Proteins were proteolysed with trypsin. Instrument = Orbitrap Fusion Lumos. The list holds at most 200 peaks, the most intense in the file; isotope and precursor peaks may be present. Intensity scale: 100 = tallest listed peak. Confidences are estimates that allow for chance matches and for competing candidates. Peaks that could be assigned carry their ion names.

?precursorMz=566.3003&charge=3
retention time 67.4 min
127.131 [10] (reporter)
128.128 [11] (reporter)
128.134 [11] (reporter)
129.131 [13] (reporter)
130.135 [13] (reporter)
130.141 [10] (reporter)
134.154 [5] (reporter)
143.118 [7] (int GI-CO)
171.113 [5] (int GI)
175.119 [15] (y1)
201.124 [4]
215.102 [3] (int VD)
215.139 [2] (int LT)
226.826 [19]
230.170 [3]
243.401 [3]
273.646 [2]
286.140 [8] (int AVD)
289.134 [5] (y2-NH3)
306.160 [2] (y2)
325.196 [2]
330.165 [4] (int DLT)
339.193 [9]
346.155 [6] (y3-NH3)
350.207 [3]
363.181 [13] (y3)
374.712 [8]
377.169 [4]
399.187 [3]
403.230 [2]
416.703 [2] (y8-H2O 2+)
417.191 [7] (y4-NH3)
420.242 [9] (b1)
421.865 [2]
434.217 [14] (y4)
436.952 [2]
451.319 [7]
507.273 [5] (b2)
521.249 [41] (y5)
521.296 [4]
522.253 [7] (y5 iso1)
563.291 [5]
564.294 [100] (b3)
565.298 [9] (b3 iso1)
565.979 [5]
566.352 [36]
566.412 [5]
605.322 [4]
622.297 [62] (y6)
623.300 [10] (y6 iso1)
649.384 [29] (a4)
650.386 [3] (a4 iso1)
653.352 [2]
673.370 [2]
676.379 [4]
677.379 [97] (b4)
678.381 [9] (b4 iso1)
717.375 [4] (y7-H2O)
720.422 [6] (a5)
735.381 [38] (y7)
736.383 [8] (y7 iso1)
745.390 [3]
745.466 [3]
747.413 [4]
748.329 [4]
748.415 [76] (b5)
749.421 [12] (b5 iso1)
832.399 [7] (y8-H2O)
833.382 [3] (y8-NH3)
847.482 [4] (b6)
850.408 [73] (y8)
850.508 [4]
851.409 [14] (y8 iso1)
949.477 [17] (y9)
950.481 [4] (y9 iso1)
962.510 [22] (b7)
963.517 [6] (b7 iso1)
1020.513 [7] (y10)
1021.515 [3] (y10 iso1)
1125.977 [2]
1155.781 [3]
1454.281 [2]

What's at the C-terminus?
R, that is, arginine.

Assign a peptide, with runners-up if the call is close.
[+304.2071]-DSGIAVDLTSAGMR
Confidence: confident, 99%
Other possibilities: nothing close